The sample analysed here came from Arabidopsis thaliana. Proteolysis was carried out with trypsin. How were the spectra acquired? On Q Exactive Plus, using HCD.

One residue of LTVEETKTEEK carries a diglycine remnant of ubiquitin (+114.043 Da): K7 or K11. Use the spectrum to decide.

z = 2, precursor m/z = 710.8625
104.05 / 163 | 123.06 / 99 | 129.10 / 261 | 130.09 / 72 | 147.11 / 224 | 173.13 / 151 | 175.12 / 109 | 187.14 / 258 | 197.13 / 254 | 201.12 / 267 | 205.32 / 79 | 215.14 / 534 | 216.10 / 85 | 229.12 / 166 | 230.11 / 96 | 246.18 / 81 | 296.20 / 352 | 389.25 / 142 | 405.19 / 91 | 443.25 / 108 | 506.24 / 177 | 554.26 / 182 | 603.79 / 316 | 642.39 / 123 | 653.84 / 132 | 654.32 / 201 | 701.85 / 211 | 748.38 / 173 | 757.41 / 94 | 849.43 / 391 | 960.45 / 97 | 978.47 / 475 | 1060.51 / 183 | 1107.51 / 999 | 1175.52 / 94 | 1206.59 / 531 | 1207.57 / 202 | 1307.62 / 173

The location is K7: LTVEETK[+114.0429]TEEK. The assignment to K7 agrees with y1 at 147.11, y3 at 405.19 and y4 at 506.24, while the assignment to K11 does not.

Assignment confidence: very high, 99%
Identified fragments:
y8: 1107.51
b2: 215.14
y9: 1206.59
y7: 978.47
y6: 849.43
b3-H2O: 296.20
y9 2+: 603.79
int TV: 201.12
y1-H2O: 129.10
a2: 187.14
b2-H2O: 197.13
y1: 147.11
precursor-H2O 2+: 701.85
y10 2+: 654.32
y8 2+: 554.26
y4: 506.24
y10: 1307.62
y5: 748.38
int VE: 229.12
int TV-CO: 173.13
b4: 443.25
y7-H2O: 960.45
y3: 405.19
y1-NH3: 130.09